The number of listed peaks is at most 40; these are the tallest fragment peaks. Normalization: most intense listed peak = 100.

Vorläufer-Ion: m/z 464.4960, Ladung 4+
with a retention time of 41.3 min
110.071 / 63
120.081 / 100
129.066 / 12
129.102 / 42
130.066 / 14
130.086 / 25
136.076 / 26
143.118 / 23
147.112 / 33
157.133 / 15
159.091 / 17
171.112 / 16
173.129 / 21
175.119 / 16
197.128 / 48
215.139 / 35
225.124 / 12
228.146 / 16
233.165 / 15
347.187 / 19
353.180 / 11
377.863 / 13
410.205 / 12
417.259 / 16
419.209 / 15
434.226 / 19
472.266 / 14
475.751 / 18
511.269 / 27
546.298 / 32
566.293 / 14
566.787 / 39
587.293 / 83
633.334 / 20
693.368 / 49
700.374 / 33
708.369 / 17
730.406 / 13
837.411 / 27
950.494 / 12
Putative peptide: KGYLHFLEPHTAGWAK (possible, 60%) or something unlisted (possible, 40%)
Measured neutral mass: 1853.955 Da
Fragment assignments: imm. H (110.071); imm. F (120.081); y1-H2O (129.102); y1-NH3 (130.086); imm. Y (136.076); y1 (147.112); imm. W (159.091); y8^2 (434.226); y6 (633.334)
Probable second peptide in the scan: RAPFDLFENRK (3+), giving b2 (228.146); y3 (417.259); b4 (472.266); y4 (546.298); b5 (587.293); y5 (693.368); b6 (700.374)

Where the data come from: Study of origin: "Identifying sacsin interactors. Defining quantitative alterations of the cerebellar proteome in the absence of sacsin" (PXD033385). Organisms in this study: Homo sapiens and Mus musculus. Conditions of this sample: strain: C57BL/6; material: cerebellum; genotype: Sacs knockout; extract: whole tissue lysate (8 M urea); method: Orbitrap Exploris 480. Proteolysis was carried out with trypsin. The fragmentation method was HCD.